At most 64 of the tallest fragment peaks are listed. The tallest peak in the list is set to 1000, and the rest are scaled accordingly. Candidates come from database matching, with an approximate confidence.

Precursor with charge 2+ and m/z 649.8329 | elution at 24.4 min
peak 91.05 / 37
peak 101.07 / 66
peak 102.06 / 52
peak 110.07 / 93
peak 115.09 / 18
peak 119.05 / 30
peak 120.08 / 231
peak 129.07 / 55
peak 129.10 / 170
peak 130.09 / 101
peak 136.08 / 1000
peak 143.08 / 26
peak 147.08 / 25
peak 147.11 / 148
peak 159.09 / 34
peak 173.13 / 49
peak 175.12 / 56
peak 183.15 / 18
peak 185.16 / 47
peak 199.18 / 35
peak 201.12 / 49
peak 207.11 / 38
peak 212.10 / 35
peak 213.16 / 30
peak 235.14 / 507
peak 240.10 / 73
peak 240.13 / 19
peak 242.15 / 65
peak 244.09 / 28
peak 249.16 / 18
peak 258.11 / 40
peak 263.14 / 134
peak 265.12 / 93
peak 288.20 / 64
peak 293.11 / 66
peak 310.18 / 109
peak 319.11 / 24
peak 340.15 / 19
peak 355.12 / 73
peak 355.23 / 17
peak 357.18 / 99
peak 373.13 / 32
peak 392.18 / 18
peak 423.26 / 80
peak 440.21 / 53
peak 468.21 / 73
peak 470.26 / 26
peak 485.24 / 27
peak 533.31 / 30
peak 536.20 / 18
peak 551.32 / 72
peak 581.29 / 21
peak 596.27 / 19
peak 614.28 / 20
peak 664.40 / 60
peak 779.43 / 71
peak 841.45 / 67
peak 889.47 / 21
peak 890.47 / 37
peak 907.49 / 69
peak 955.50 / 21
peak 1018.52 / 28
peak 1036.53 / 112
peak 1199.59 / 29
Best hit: VYEQDIQLYK
Conf.: 99%
Elemental formula: C60H91N13O19
Monoisotopic mass: 1297.6554 Da
Precursor error: -3.2 ppm
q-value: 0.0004
Species: Plasmodium falciparum
Peak identities:
101.07,imm. Q
102.06,imm. E
129.10,y1-H2O
130.09,y1-NH3
136.08,imm. Y
147.11,y1
235.14,a2
240.10,internal EQ-H2O
242.15,internal IQ
244.09,internal QD
258.11,internal EQ
263.14,b2
265.12,internal YE-CO
293.11,internal YE
310.18,y2
355.12,internal EQD-H2O
355.23,internal IQL
357.18,internal QDI
373.13,internal EQD
392.18,b3
423.26,y3
470.26,internal DIQL
485.24,internal QDIQ
533.31,y4-H2O
536.20,internal YEQD
551.32,y4
664.40,y5
779.43,y6
889.47,y7-H2O
890.47,y7-NH3
907.49,y7
1018.52,y8-H2O
1036.53,y8
1199.59,y9

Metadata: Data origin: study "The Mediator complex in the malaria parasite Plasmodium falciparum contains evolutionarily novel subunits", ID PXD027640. The sample originates from Plasmodium falciparum 3D7. Co-immunoprecipitation of HA-tagged PfMed31 from P. falciparum 3D7 parasites; bound proteins analysed by LC-MS/MS on a Q Exactive. Digestion: trypsin. Acquisition instrument: Q Exactive.